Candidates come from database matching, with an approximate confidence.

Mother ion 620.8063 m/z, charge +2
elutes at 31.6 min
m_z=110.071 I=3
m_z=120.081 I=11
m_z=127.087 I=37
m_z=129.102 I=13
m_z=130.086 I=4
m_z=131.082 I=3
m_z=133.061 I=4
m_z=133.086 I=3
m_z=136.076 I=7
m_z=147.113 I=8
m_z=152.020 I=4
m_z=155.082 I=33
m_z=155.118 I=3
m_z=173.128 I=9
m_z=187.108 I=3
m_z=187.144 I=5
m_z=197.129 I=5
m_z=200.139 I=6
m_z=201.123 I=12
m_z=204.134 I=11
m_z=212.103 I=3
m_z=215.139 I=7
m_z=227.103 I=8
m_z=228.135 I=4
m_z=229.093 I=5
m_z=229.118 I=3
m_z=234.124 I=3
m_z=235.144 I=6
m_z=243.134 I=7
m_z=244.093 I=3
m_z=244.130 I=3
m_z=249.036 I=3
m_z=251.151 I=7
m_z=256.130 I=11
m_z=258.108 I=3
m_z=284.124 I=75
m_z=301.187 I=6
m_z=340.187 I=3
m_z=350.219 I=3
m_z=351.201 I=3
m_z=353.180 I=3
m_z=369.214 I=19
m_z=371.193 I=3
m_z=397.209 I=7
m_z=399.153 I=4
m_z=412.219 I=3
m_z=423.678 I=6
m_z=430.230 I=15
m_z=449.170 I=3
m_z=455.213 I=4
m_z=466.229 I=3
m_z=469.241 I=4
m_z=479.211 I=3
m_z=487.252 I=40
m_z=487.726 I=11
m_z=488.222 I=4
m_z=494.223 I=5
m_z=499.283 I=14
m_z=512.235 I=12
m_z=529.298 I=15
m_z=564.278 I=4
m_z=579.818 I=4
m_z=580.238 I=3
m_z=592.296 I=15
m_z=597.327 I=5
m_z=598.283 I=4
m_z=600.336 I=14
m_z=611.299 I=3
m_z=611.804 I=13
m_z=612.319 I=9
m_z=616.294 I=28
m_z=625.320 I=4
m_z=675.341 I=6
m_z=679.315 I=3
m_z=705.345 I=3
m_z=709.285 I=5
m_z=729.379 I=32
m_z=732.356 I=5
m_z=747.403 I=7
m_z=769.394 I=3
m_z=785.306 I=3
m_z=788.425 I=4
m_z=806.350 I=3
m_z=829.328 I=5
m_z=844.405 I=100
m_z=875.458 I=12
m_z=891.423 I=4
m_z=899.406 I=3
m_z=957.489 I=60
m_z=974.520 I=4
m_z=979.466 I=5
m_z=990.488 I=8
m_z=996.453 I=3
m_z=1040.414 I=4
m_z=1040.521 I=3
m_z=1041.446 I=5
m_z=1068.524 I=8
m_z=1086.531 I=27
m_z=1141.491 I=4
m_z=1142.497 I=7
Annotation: y1 +K = 147.113 | y2 +G = 204.134 | y4 +PE = 430.230 | y5 +G = 487.252 | y6 +E = 616.294 | y7 +I = 729.379 | y8 +D = 844.405 | y9 +I = 957.489 | y10 +E = 1086.531 | y11^2 +P = 592.296 | b2 +GP = 155.082 | b3 +E = 284.124 | b4 +I = 397.209 | b5 +D = 512.235 | b6 +I = 625.320 | y1-H2O = 129.102 | y1-NH3 = 130.086 | y2-NH3 = 187.108 | y4-H2O = 412.219 | y5-H2O = 469.241 | y6-H2O = 598.283 | y10-H2O = 1068.524 | b5-H2O = 494.223 | a2 = 127.087 | a3 = 256.130 | a4 = 369.214 | a6 = 597.327 | precursor-H2O^2 = 611.804 | int. ID-CO = 201.123 | int. EI-CO = 215.139 | int. PE = 227.103 | int. ID = 229.118 | int. EI = 243.134 | int. PEI = 340.187 | int. PEID = 455.213
Candidate sequences:
#1 GPEIDIEGPEGK (prob. 0.99)
PTMs: none; Chemical formula: C53H85N13O21; Calculated monoisotopic mass: 1239.5983 Da; Precursor error: -0.2 ppm; Explained intensity: 66%; Measured neutral mass: 1239.598 Da

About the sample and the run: The sample analysed here came from Mus musculus. The study asks which proteins bind the transcription factor RUNX1 in mouse leukemia cells and whether the interactions depend on HDAC1. Mouse CM+ (Cbfb-MYH11) leukemia cells were treated with the HDAC inhibitor entinostat or DMSO for 24 h, and nuclear lysates were immunoprecipitated with anti-RUNX1 antibody for label-free proteomics (four control and five treated replicates). The sample: strain: CM+ leukemia cells (Cbfb+/56M, Mx1-Cre+), mixed C57BL/6;129S background; material: leukemia cells, nuclear lysate; health: acute myeloid leukemia; treatment: vehicle (DMSO); time: 24 h; extract: anti-RUNX1 immunoprecipitation. Digest: trypsin. Spectra from Orbitrap Fusion Lumos, fragmentation method HCD.